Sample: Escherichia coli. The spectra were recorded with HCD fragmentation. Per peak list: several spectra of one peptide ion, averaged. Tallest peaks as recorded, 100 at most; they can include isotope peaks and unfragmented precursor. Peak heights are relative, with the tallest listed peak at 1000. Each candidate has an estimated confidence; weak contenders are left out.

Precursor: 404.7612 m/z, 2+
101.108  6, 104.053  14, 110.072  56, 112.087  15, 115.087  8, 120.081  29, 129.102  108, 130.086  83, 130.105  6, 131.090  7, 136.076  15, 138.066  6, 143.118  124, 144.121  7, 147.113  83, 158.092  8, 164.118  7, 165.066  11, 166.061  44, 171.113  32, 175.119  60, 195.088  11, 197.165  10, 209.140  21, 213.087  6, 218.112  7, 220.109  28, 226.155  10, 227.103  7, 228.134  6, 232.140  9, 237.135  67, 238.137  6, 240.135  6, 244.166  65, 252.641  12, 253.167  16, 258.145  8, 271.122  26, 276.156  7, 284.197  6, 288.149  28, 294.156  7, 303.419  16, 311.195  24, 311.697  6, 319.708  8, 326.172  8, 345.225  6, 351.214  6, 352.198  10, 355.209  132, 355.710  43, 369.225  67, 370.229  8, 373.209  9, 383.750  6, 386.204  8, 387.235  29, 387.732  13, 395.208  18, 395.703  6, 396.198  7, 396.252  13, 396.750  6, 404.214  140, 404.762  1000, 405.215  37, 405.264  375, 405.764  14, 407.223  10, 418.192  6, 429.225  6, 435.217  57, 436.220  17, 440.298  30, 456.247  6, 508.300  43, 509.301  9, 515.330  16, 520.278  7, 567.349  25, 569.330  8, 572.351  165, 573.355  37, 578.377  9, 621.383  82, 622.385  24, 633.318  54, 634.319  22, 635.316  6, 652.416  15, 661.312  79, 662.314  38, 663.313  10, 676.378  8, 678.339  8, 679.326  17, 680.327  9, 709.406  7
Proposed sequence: GIIRPPR
How sure: 95%
Molecular formula: C36H65N13O8; Calculated monoisotopic mass: 807.5079 Da; Matched intensity: 50%; Bond coverage: 4 of 6
Peak assignments: imm R-NH3 at 112.087; a2 at 143.118; a2 iso1 at 144.121; y1-NH3 at 158.092; b2 at 171.113; y1 at 175.119; b3 at 284.197; y5-NH3++ at 311.195; y5-NH3++ iso1 at 311.697; y5++ at 319.708; y3-H2O at 351.214; y3-NH3 at 352.198; y3 at 369.225; y3 iso1 at 370.229; prec-NH3++ at 396.252; prec-NH3++ iso1 at 396.750; prec++ at 404.762; prec++ iso1 at 405.264; prec++ iso2 at 405.764; b4 at 440.298; y4-NH3 at 508.300; y4-NH3 iso1 at 509.301; y5-NH3 at 621.383; y5-NH3 iso1 at 622.385